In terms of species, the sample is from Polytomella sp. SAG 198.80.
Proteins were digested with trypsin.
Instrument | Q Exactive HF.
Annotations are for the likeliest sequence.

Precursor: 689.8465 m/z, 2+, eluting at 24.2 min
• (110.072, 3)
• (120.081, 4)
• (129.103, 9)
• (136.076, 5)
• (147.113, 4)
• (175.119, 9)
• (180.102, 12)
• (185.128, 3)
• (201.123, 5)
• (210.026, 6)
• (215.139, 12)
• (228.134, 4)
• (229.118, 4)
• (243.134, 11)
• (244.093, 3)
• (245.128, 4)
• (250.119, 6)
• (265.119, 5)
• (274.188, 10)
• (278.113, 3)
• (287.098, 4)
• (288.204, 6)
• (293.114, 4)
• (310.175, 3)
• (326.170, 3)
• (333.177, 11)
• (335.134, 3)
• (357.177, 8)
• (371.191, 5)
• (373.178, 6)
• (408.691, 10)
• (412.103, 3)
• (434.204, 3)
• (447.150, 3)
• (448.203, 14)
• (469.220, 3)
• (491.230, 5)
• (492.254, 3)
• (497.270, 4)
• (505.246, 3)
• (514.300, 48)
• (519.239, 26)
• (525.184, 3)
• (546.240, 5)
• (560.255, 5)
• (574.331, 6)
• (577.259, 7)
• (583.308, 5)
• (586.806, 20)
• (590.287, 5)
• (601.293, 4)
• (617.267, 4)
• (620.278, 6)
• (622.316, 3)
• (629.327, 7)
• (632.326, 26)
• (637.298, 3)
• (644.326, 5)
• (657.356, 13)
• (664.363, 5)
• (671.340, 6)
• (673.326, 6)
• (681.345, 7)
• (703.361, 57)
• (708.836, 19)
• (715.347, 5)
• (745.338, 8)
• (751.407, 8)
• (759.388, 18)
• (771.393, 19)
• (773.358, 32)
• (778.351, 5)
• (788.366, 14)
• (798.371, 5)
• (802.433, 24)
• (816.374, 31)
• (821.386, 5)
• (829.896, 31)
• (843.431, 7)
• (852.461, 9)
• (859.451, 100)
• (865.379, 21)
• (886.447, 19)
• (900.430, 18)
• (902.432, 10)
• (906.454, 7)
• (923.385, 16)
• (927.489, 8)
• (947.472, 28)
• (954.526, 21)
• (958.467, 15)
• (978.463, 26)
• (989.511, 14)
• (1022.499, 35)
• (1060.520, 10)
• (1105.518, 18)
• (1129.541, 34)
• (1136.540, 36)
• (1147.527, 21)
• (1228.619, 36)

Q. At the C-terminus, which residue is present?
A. K (lysine).

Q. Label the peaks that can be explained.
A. 147.11 (y1 +K), 333.18 (y3 +AD), 448.20 (y4 +D), 519.24 (y5 +A), 632.33 (y6 +L), 703.36 (y7 +A), 802.43 (y8 +V), 859.45 (y9 +G), 1022.50 (y10 +Y), 1136.54 (y11 +N), 243.13 (b2 +LE), 357.18 (b3 +N), 577.26 (b5 +YG), 129.10 (y1-H2O), 843.43 (b8-NH3), 215.14 (a2), 228.13 (internal-GVA), 335.13 (internal-NYG), 371.19 (internal-ALAD), 434.20 (internal-NYGV), 136.08 (Y immonium)

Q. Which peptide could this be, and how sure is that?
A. LENYGVALADADK
Reliability: near certain, 99%

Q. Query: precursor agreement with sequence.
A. The calculated m/z is 689.8461, so the error is +0.6 ppm.

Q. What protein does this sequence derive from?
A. protein-serine/threonine phosphatase (PPAR00522_LOCUS8211, A0A7S0V1I2, Polytomella parva), residues 110 to 122.

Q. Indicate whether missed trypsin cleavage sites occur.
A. None.

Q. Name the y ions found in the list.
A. y1, y3, y4, y5, y6, y7, y8, y9, y10 and y11.